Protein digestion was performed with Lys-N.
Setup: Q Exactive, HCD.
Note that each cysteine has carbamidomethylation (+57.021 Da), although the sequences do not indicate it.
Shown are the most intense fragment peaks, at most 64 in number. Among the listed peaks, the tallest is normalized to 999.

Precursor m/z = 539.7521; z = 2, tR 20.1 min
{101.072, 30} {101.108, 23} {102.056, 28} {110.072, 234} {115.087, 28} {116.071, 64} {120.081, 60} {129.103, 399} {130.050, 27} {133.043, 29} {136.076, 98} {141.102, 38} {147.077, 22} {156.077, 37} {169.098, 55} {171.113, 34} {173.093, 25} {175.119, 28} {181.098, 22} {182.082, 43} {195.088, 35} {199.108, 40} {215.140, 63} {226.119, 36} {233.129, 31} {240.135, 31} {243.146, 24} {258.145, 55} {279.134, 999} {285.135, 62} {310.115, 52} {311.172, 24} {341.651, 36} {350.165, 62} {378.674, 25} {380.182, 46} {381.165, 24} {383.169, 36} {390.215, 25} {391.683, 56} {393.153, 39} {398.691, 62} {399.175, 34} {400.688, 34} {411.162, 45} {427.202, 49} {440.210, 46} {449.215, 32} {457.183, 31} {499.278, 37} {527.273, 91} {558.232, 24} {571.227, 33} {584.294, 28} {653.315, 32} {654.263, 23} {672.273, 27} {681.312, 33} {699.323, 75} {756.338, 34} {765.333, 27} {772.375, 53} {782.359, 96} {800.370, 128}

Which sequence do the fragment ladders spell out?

The precursor ion at m/z 539.7521 carries charge 2+, so its neutral mass is 1077.490 Da.

y series | from C-terminus | start H2O + H+ (19.018):
y1 182.082: +163.064 = Y
y2 279.134: +97.052 = P
y3 380.182: +101.048 = T
MH+ exceeds the last y ion by 698.31, corresponding to residues not identified by this step

b series, reading in from the N-terminus, initial value a proton (1.007):
b2 243.146: +242.139 = tentatively E + L/I, or K + N, order unknown
b3 390.215: +147.069 = F
b4 527.273: +137.058 = H
b5 584.294: +57.021 = G
b6 699.323: +115.029 = D
b7 800.370: +101.047 = T
Remainder from the last b ion to MH+ minus water: 260.12 = tentatively L/I + M(+15.99), or P + Y, order unknown

That gives [242.139 Da]FHGDTPY; these steps do not settle the rest.

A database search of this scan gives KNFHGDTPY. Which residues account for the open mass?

KN accounts for the 242.139 gap (calc. 242.138).
The whole peptide comes to 1077.488 Da, against 1077.490 measured.

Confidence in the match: 99%
Ion assignments: y1 182.082 | y2 279.134 | y3 380.182 | b2 243.146 | b3 390.215 | b4 527.273 | b5 584.294 | b6 699.323 | b6^2 350.165 | b7 800.370 | b7^2 400.688 | b8^2 449.215 | b2-17 226.119 | b6-18 681.312 | b6-17^2 341.651 | b7-18 782.359 | b7-18^2 391.683 | b8-18^2 440.210 | a1 101.108 | a4 499.278 | a7 772.375 | internal TP-28 171.113 | internal TP-18 181.098 | internal HG 195.088 | internal TP 199.108 | internal FH 285.135 | internal HGD 310.115 | internal NFH 399.175 | internal HGDT 411.162 | internal FHGD 457.183 | immonium H 110.072 | immonium F 120.081 | immonium Y 136.076